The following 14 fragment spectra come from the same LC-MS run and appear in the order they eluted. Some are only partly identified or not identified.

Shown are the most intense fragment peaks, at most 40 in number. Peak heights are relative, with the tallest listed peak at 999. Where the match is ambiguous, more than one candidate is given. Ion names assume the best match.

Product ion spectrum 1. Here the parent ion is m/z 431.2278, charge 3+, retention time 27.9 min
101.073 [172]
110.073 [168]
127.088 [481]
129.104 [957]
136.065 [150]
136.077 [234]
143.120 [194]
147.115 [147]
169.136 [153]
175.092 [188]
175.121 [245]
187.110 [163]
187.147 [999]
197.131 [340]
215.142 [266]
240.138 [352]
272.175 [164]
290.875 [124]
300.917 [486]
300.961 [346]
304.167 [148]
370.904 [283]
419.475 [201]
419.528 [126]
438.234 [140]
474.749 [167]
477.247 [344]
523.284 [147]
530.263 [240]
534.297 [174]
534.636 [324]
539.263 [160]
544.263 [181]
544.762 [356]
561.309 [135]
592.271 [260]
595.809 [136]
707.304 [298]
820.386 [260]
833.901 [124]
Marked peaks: 175.121 = y1 | 477.247 = y4 | 592.271 = y5 | 707.304 = y6 | 820.386 = y7 | 474.749 = y8²⁺ | 539.263 = y9²⁺ | 595.809 = y10²⁺ | 215.142 = b2 | 530.263 = y9-H2O²⁺ | 197.131 = b2-H2O | 187.147 = a2
Best hit: TLEKLDDSNTR
Estimated confidence: 99%
Monoisotopic mass: 1290.6416 Da
Share of listed intensity explained: 35%
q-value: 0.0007
Observed mass: 1290.662 Da

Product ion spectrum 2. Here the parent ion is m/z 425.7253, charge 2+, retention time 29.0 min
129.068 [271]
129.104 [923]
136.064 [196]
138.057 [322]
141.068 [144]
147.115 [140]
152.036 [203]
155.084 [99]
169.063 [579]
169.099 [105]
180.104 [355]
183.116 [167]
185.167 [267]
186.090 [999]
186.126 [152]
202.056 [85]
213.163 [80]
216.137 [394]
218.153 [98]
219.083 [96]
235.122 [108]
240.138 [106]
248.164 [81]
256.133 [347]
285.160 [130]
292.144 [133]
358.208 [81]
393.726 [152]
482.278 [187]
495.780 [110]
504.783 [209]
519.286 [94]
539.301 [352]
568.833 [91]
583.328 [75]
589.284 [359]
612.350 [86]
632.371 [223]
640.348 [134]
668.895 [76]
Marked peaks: 147.115 = y1 | 218.153 = y2 | 519.286 = y5 | 632.371 = y6 | 219.083 = b2 | 129.104 = y1-H2O | 155.084 = b2-CH4SO | 393.726 = precursor-CH4SO²⁺
Best hit: AM[Oxidation]LDSVAK
Estimated confidence: 90%
Monoisotopic mass: 849.4266 Da
Share of listed intensity explained: 21%
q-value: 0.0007
Organism: Carnobacterium divergens
Observed mass: 849.436 Da

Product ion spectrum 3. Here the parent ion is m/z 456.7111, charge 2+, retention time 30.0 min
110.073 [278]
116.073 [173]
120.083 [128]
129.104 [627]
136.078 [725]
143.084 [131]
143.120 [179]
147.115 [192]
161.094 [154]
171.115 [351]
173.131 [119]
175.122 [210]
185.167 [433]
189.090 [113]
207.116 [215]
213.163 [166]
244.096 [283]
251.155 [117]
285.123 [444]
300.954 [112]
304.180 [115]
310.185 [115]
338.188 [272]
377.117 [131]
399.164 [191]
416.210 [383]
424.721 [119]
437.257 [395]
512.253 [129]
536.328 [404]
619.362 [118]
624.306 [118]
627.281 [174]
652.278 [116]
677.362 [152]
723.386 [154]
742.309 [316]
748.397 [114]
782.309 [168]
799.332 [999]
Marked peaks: 285.123 = y2 | 399.164 = y3 | 512.253 = y4 | 627.281 = y5 | 742.309 = y6 | 799.332 = y7 | 171.115 = b2 | 782.309 = y7-NH3 | 143.120 = a2 | 110.073 = Imm-H
Best hit: LGDDLNHE
Estimated confidence: 99%
Monoisotopic mass: 911.3985 Da
Share of listed intensity explained: 33%
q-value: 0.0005
Observed mass: 911.408 Da

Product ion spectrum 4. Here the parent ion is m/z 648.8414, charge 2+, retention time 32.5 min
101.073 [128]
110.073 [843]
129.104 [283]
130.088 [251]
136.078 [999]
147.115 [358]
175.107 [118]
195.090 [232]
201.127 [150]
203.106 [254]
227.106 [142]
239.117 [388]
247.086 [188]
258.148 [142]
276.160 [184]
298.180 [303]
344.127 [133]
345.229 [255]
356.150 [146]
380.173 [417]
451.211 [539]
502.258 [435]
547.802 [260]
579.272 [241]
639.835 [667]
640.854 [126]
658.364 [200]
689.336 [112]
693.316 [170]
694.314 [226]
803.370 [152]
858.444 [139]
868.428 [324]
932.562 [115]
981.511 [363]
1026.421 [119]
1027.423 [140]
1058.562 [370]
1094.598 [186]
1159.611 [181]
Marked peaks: 345.229 = y3 | 658.364 = y6 | 858.444 = y8 | 1058.562 = y10 | 1159.611 = y11 | 239.117 = b2 | 639.835 = precursor-H2O²⁺ | 110.073 = Imm-H
Best hit: HTSLAEPTDGIR
Estimated confidence: 90%
Monoisotopic mass: 1295.6470 Da
Share of listed intensity explained: 28%
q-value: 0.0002
Organism: Carnobacterium divergens
Observed mass: 1295.668 Da

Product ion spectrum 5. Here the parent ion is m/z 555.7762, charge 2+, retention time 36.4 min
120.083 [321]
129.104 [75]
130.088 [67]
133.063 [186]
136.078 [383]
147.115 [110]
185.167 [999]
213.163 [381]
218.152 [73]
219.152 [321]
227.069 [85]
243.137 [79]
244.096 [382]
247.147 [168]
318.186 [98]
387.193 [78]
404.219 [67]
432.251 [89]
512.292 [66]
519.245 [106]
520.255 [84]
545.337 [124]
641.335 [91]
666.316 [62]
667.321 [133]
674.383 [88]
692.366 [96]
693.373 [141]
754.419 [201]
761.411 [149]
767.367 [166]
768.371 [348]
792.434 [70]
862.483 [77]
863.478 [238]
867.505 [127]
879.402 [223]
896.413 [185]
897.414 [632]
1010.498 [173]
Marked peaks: 147.115 = y1 | 218.152 = y2 | 432.251 = y4 | 545.337 = y5 | 674.383 = y6 | 761.411 = y7 | 129.104 = y1-H2O | 130.088 = y1-NH3 | 136.078 = Imm-Y
Best hit: EGYSEIDVAK
Estimated confidence: 90%
Monoisotopic mass: 1109.5241 Da
Share of listed intensity explained: 15%
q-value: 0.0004
Observed mass: 1109.538 Da
Further peaks fit a co-eluting peptide: VLETFDQEK [z=2] - 213.163 = b2 | 404.219 = y3 | 519.245 = y4 | 666.316 = y5 | 767.367 = y6 | 896.413 = y7

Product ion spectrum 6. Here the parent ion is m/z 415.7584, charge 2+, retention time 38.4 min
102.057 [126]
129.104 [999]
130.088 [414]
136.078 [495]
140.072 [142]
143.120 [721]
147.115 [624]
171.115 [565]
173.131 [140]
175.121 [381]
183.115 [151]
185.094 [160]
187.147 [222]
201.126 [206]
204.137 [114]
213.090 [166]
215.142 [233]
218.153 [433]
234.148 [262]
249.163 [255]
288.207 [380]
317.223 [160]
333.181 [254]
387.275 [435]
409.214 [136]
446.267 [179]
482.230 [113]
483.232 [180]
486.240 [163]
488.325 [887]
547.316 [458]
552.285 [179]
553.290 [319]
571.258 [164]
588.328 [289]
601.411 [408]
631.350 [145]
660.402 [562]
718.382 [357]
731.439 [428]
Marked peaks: 147.115 = y1 | 218.153 = y2 | 333.181 = y3 | 446.267 = y4 | 547.316 = y5 | 660.402 = y6 | 731.439 = y7 | 171.115 = b2 | 129.104 = y1-H2O | 130.088 = y1-NH3 | 201.126 = y2-NH3 | 143.120 = a2
Best hit: VALTIDAK
Estimated confidence: 99%
Monoisotopic mass: 829.4909 Da
Share of listed intensity explained: 45%
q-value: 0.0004
Organism: Carnobacterium divergens
Observed mass: 829.502 Da

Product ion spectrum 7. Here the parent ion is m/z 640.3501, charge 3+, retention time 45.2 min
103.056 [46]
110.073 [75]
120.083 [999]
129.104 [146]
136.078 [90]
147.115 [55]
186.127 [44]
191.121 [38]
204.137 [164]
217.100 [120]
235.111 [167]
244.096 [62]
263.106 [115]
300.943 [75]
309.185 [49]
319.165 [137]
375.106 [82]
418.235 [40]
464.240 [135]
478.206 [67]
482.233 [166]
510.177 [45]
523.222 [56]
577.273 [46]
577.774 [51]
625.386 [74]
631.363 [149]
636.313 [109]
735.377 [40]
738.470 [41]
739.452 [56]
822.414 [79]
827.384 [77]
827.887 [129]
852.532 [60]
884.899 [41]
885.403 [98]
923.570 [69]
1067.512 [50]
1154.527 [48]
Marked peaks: 147.115 = y1 | 523.222 = y4 | 636.313 = y5 | 735.377 = y6 | 822.414 = y7 | 1067.512 = y10 | 739.452 = b7 | 852.532 = b8 | 129.104 = y1-H2O
Best hit: KLPAVETLGSTSVIC[Carbamidomethyl]TDK
Estimated confidence: 90%
Monoisotopic mass: 1918.0081 Da
Share of listed intensity explained: 16%
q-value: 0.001
Observed mass: 1918.028 Da

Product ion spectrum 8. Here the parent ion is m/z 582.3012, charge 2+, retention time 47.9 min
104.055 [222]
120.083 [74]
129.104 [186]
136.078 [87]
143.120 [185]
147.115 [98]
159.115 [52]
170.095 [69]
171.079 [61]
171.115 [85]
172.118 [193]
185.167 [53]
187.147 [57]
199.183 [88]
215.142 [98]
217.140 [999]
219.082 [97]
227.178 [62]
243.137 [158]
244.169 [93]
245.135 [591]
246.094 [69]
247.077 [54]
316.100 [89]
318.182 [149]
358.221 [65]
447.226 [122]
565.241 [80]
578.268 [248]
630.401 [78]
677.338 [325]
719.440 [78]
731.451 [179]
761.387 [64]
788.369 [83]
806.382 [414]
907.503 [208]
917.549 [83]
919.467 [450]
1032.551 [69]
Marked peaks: 147.115 = y1 | 318.182 = y3 | 447.226 = y4 | 578.268 = y5 | 677.338 = y6 | 806.382 = y7 | 919.467 = y8 | 1032.551 = y9 | 245.135 = b2 | 358.221 = b3 | 129.104 = y1-H2O | 788.369 = y7-H2O | 217.140 = a2 | 199.183 = internal LI-CO | 215.142 = internal IE-CO | 227.178 = internal LI | 243.137 = internal IE | 104.055 = Imm-M
Best hit: MLIEVMENGK
Estimated confidence: 99%
Monoisotopic mass: 1162.5726 Da
Share of listed intensity explained: 68%
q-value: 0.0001
Observed mass: 1162.588 Da

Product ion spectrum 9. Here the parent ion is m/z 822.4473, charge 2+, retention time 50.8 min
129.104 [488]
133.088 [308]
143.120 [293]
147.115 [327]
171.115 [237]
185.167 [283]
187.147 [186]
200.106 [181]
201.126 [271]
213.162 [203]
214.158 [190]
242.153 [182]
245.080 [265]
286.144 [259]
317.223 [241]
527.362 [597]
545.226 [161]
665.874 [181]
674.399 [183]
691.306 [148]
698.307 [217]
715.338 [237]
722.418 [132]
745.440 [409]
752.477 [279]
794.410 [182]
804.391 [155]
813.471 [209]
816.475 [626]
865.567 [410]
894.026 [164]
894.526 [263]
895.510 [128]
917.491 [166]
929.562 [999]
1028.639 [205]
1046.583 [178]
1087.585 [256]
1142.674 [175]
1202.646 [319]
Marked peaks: 147.115 = y1 | 317.223 = y3 | 527.362 = y5 | 674.399 = y6 | 745.440 = y7 | 816.475 = y8 | 929.562 = y9 | 1028.639 = y10 | 1142.674 = y11 | 171.115 = b2 | 286.144 = b3 | 715.338 = b7 | 129.104 = y1-H2O | 752.477 = y8-CH4SO | 865.567 = y9-CH4SO | 698.307 = b7-NH3 | 143.120 = a2 | 185.167 = internal VL-CO | 213.162 = internal VL | 245.080 = internal DE
Best hit: GIDESNVLAAM[Oxidation]PIGIK
Estimated confidence: 99%
Monoisotopic mass: 1642.8600 Da
Share of listed intensity explained: 64%
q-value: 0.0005
Organism: Carnobacterium divergens
Observed mass: 1642.880 Da

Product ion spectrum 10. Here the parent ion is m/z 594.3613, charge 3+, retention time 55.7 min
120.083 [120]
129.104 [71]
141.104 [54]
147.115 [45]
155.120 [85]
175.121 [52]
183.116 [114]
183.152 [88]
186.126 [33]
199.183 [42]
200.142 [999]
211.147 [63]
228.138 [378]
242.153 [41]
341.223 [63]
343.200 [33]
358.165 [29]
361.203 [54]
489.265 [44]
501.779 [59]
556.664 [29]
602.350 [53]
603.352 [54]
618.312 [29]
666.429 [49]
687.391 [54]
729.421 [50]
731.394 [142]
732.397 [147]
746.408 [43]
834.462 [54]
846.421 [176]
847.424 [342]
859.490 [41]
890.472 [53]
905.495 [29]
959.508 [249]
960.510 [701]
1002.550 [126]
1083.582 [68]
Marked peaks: 147.115 = y1 | 687.391 = y6 | 834.462 = y7 | 905.495 = y8 | 1002.550 = y9 | 501.779 = y9²⁺ | 729.421 = y13²⁺ | 556.664 = y15³⁺ | 211.147 = b2 | 666.429 = b6 | 129.104 = y1-H2O | 200.142 = y2-H2O | 183.152 = a2 | 120.083 = Imm-F
Best hit: IPITIQLPAFSERPAK
Estimated confidence: 90%
Monoisotopic mass: 1780.0247 Da
Share of listed intensity explained: 37%
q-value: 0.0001
Observed mass: 1780.062 Da
Further peaks fit a co-eluting peptide: NIIDELQWR [z=2] - 175.121 = y1 | 228.138 = b2 | 341.223 = b3 | 361.203 = y2 | 489.265 = y3 | 602.350 = y4 | 731.394 = y5 | 846.421 = y6 | 959.508 = y7

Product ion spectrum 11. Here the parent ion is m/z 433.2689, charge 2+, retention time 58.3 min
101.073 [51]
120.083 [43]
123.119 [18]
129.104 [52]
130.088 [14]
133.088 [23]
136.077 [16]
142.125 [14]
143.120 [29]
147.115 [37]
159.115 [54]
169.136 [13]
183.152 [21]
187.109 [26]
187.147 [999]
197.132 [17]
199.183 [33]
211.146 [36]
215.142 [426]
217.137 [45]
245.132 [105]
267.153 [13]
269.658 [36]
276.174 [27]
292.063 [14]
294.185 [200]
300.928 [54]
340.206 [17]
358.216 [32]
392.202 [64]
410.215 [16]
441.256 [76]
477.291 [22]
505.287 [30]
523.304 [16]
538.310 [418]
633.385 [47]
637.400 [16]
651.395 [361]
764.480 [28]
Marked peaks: 147.115 = y1 | 294.185 = y2 | 441.256 = y3 | 538.310 = y4 | 269.658 = y4²⁺ | 651.395 = y5 | 764.480 = y6 | 215.142 = b2 | 129.104 = y1-H2O | 130.088 = y1-NH3 | 276.174 = y2-H2O | 197.132 = b2-H2O | 187.147 = a2 | 183.152 = internal LP-CO | 211.146 = internal LP | 217.137 = internal PF-CO | 245.132 = internal PF | 358.216 = internal LPF | 392.202 = internal PFF | 505.287 = internal LPFF | 120.083 = Imm-F
Best hit: TLLPFFK
Estimated confidence: 99%
Monoisotopic mass: 864.5109 Da
Share of listed intensity explained: 86%
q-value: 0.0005
Organism: Carnobacterium divergens
Observed mass: 864.523 Da

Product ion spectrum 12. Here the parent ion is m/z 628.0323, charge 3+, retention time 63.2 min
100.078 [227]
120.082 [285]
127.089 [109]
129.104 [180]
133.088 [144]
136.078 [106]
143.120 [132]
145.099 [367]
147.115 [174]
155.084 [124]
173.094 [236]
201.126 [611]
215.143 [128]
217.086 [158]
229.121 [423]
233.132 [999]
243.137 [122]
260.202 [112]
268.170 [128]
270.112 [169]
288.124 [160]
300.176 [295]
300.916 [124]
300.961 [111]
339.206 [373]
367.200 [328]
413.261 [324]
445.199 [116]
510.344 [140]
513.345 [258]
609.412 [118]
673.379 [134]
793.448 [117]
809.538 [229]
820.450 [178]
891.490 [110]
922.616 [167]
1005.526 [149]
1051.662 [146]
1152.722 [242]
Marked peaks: 147.115 = y1 | 260.202 = y2 | 510.344 = y4 | 1051.662 = y9 | 1152.722 = y10 | 173.094 = b2 | 288.124 = b3 | 129.104 = y1-H2O | 155.084 = b2-H2O | 270.112 = b3-H2O | 145.099 = a2
Best hit: ATDLDTLTDLSLIHLIK
Estimated confidence: 90%
Monoisotopic mass: 1881.0459 Da
Share of listed intensity explained: 23%
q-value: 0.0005
Organism: Carnobacterium divergens
Observed mass: 1881.075 Da
Further peaks fit a co-eluting peptide: DLAPLGITVNAFC[Carbamidomethyl]PGIVK [z=3] - 229.121 = b2 | 513.345 = y5 | 673.379 = y6 | 820.450 = y7 | 891.490 = y8 | 1005.526 = y9

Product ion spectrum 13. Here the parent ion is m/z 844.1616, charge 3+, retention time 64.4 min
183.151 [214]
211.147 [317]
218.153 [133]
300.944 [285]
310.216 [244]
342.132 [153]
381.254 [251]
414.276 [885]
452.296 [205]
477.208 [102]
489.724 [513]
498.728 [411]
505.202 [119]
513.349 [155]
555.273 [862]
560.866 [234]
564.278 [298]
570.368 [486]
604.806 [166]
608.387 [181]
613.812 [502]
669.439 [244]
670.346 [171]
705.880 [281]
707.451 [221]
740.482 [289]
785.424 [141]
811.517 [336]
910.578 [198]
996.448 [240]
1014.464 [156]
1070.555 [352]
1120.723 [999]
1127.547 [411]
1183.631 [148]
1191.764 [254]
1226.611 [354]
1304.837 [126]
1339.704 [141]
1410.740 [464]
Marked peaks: 218.153 = y2 | 414.276 = y4 | 513.349 = y5 | 570.368 = y6 | 669.439 = y7 | 740.482 = y8 | 811.517 = y9 | 910.578 = y10 | 1120.723 = y12 | 560.866 = y12²⁺ | 1191.764 = y13 | 1304.837 = y14 | 1014.464 = b11 | 1127.547 = b12 | 564.278 = b12²⁺ | 1226.611 = b13 | 613.812 = b13²⁺ | 1339.704 = b14 | 1410.740 = b15 | 705.880 = b15²⁺ | 996.448 = b11-H2O | 498.728 = b11-H2O²⁺ | 555.273 = b12-H2O²⁺ | 604.806 = b13-H2O²⁺ | 183.151 = internal PL-CO | 211.147 = internal PL | 310.216 = internal PLV | 381.254 = internal VLAP | 452.296 = internal PLVAA
Best hit: HSTGGVGDTTTLVLAPLVAAVGVPVAK
Estimated confidence: 60%
Not ruled out: HSTGGVGDTTTIVLAPLVAAVGVPVAK - 30%
Observed mass: 2529.463 Da

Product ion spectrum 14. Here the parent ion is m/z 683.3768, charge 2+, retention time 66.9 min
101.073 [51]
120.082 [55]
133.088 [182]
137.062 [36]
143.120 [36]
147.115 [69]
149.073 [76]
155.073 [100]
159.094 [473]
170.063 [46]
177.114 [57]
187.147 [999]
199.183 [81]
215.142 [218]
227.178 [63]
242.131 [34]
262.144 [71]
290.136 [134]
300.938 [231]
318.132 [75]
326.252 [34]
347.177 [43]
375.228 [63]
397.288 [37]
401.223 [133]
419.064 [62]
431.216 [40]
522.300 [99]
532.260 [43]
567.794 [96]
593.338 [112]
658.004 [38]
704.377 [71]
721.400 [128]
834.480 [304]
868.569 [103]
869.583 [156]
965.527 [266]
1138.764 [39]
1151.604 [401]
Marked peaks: 147.115 = y1 | 262.144 = y2 | 375.228 = y3 | 522.300 = y4 | 593.338 = y5 | 721.400 = y6 | 834.480 = y7 | 965.527 = y8 | 1151.604 = y9 | 215.142 = b2 | 401.223 = b3 | 532.260 = b4 | 704.377 = y6-NH3 | 567.794 = y9-NH3²⁺ | 187.147 = a2 | 290.136 = internal WM-CO | 318.132 = internal WM | 347.177 = internal QAF | 431.216 = internal IWM | 101.073 = Imm-Q | 120.082 = Imm-F | 159.094 = Imm-W
Best hit: TIWMLQAFLDK
Estimated confidence: 99%
Monoisotopic mass: 1364.7162 Da
Share of listed intensity explained: 74%
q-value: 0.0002
Observed mass: 1364.739 Da

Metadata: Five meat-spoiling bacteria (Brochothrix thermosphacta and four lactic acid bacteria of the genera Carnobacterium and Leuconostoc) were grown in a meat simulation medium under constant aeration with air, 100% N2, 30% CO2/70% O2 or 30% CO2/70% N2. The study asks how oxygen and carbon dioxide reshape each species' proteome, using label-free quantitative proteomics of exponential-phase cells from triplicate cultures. Sample details: material: bacterial cells; medium: meat simulation medium; time: exponential growth phase. Protein digestion was performed with trypsin. These are HCD spectra acquired on Q Exactive HF-X.